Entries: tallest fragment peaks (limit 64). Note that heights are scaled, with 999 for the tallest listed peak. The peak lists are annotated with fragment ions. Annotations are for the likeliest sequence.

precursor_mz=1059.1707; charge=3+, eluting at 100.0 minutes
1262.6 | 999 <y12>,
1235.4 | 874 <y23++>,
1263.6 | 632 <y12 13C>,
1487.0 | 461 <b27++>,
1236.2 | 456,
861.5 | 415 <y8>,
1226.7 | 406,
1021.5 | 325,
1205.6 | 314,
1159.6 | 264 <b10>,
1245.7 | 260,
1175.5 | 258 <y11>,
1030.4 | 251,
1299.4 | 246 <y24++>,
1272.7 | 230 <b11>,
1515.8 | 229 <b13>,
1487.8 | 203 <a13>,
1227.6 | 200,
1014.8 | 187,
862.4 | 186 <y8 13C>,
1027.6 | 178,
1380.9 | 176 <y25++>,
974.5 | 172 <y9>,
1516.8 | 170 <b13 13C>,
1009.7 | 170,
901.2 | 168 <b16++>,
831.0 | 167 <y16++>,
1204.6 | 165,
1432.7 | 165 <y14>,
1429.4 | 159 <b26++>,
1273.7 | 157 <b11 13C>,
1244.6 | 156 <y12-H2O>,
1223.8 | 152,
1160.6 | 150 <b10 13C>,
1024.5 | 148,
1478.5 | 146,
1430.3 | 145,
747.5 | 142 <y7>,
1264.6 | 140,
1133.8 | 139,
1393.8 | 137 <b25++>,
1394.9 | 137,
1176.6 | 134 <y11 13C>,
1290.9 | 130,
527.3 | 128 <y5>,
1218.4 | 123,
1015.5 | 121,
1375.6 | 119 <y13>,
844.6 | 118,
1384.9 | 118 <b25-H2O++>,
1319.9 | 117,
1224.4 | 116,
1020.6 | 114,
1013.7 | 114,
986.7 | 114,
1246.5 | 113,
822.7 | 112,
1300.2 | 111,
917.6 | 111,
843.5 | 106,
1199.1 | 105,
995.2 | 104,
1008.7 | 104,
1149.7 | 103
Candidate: N(+0.98)GNEYKPLIEIQDNNGISNSINGYHADGK (moderate, 70%) / NGN(+0.98)EYKPLIEIQDNNGISNSINGYHADGK (very weak, 15%)
These differ only in where the modification sits.
Source protein: Apolipophorins (apolpp, Q9V496); Location: 1085-1113; Measured neutral mass: 3174.490 Da

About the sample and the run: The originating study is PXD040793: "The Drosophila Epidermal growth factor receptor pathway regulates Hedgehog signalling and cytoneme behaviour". The sample under study is from Drosophila melanogaster. Sample details: material: whole larvae; genotype: act-Gal4, Gal80ts > UAS-Ihog-RFP; treatment: RFP-Trap pull-down of Ihog-RFP; time: 18 h transgene expression; extract: RFP-Trap immunoprecipitate. The digesting enzyme was trypsin. Acquired on LTQ Orbitrap Velos with CID. Fragments were measured at unit resolution, so match them within 0.5 m/z.